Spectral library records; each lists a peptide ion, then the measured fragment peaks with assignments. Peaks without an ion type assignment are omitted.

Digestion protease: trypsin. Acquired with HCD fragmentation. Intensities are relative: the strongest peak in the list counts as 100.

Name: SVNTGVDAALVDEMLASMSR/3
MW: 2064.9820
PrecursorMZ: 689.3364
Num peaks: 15
159.113 26 a2
187.108 16 b2
262.151 15 y2
272.124 26 GVD internal
393.191 14 y3
480.223 62 y4
551.260 100 y5
664.344 73 y6
795.384 29 y7
797.379 23 b9-18
815.388 18 b9
910.462 15 b10-18
924.426 23 y8
1039.453 77 y9
1138.521 32 y10
How sure: confident